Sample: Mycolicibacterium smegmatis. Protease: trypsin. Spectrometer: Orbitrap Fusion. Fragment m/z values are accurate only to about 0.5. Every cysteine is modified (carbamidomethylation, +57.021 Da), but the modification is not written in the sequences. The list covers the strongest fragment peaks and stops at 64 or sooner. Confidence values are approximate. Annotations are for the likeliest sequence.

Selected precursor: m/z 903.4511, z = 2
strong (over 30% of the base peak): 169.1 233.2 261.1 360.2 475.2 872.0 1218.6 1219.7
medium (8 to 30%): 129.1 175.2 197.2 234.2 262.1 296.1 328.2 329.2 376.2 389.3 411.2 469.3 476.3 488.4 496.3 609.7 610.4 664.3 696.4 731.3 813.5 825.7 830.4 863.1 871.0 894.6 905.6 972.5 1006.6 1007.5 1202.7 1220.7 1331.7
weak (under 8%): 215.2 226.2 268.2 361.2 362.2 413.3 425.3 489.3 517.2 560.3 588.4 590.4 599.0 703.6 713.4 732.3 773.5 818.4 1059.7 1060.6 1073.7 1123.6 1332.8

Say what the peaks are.
389.3 is y3 +NKK, 488.4 is y4 +V, 818.4 is y7 +TND, 905.6 is y8 +S, 1006.6 is y9 +T, 1218.6 is y11 +PD, 609.7 is y11++, 1331.7 is y12 +L, 773.5 is y14++ +VD, 261.1 is b2 +M(+15.99)I, 360.2 is b3 +V, 475.2 is b4 +D, 588.4 is b5 +L, 129.1 is y1-H2O, 233.2 is a2, 560.3 is a5, 830.4 is b15++ or y15++, 894.6 is prec-H2O++, 361.2 is b3 isotope, 476.3 is b4 isotope, 1007.5 is y9 isotope, 1219.7 is y11 isotope, 1332.8 is y12 isotope

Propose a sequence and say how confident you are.
M(+15.99)IVDLPDTSTNDVNKK, 0.99

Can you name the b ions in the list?
b2, b3, b4 and b5.

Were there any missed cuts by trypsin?
1, located after K15.

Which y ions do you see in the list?
y3, y4, y7, y8, y9, y11, y12 and y14.

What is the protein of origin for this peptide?
Oxppcycle protein OpcA (opcA, I7G8F6), residues 1 to 16.